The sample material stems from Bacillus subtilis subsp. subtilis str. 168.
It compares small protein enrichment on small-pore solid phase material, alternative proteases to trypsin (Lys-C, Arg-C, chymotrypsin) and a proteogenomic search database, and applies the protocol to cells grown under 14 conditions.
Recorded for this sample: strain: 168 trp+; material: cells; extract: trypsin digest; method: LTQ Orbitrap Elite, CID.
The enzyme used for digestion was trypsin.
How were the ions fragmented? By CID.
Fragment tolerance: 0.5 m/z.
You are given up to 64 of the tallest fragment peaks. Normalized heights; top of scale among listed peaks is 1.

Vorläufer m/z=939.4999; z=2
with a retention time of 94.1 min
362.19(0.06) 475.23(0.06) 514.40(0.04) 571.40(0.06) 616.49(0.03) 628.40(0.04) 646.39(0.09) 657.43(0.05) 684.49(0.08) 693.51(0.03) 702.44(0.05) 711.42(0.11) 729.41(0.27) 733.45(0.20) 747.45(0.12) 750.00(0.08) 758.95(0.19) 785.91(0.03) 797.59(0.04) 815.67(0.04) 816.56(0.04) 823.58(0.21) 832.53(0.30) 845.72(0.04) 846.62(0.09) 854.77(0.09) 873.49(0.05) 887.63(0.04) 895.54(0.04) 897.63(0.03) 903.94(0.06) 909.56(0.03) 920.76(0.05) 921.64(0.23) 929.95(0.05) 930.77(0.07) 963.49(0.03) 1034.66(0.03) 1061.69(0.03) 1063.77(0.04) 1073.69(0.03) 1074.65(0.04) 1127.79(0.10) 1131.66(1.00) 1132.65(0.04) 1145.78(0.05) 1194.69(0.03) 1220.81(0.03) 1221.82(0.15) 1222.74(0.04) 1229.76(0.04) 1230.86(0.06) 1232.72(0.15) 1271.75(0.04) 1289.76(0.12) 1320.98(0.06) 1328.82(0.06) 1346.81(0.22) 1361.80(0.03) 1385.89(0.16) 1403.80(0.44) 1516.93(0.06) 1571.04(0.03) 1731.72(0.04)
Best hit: TIFIGGGTPTSLSEEQLK (confidence 0.99)
Mods: none
Theoretical neutral mass: 1876.9782 Da
Precursor mass error: +3.7 ppm
Share of listed intensity explained: 66%
Cleavages seen: 10 of 17
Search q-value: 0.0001
Protein match: Heme chaperone HemW (hemW, P54304)
Organism: Bacillus subtilis
Order not fixed by the main ion series: T1-I2, G7-T8, T10-S11, S13-E14, E15-K18
Fragment ions: y6 (733.45), y7 (846.62), y9 (1034.66), y10 (1131.66), y12 (1289.76), y13 (1346.81), y14 (1403.80), y14²⁺ (702.44), y15 (1516.93), y15²⁺ (758.95), y16²⁺ (832.53), b3 (362.19), b4 (475.23), b8 (747.45), b12 (1145.78), b14 (1361.80), y12-H2O (1271.75), y13-H2O (1328.82), y15-H2O²⁺ (750.00), y16-H2O²⁺ (823.58), b5-H2O (514.40), b6-H2O (571.40), b8-H2O (729.41), b12-H2O (1127.79), y5 or b7 (646.39), y11 or b13 (1232.72), y10 M+1 (1132.65)